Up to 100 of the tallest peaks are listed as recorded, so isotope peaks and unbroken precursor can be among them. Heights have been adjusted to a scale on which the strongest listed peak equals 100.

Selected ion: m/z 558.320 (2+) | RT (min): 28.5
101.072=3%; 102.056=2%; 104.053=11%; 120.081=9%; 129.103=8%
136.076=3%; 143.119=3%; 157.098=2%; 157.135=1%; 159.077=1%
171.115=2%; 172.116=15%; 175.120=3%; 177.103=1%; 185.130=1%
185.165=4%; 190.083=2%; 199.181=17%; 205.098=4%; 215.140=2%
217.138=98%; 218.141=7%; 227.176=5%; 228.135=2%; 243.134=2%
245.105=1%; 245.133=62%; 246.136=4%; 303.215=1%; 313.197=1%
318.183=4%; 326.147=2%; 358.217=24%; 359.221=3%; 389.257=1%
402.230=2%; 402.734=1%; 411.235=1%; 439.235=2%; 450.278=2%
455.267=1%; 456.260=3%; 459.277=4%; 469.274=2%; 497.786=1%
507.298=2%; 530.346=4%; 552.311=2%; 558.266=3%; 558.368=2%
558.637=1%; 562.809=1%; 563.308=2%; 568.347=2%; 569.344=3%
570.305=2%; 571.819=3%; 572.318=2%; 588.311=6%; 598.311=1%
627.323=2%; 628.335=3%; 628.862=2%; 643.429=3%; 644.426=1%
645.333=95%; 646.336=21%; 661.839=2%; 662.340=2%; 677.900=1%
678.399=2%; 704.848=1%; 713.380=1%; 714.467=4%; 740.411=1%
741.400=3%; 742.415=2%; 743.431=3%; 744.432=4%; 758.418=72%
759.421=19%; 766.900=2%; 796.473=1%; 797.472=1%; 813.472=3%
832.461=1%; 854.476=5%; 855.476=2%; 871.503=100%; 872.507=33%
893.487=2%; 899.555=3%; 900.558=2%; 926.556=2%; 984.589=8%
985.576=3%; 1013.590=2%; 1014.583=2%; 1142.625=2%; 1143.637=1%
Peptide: MILIGERING, almost certain
Modified residues: none | Explained intensity: 78% | Cleavage: one end was not made by the enzyme
Interpreted peaks:
190.08 y2
588.31 y5
645.33 y6
758.42 y7
871.50 y8
984.59 y9
245.13 b2
358.22 b3
813.47 b7
926.56 b8
570.31 y5-18
627.32 y6-18
740.41 y7-18
741.40 y7-17
854.48 y8-17
455.27 b8-17(2+)
217.14 a2
143.12 IG-28 internal
171.12 IG internal
199.18 IL-28 internal
227.18 IL internal
228.14 IN internal
456.26 IGER internal
102.06 imm(E)
104.05 imm(M)
218.14 a2 13C
246.14 b2 13C
359.22 b3 13C
646.34 y6 13C
759.42 y7 13C
855.48 y8-17 13C
872.51 y8 13C

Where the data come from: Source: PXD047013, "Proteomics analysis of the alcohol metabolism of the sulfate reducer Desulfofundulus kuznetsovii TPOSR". The origin of the sample is Desulfofundulus sp. TPOSR. Experimental condition: strain: TPOSR (DSM 110707); genome: GCF_011393055.1; material: cells; treatment: lactate (20 mM) as electron donor; time: mid-exponential phase. The digesting enzyme was trypsin. The mass spectrometer used was Orbitrap Exploris 480, with HCD as the fragmentation method.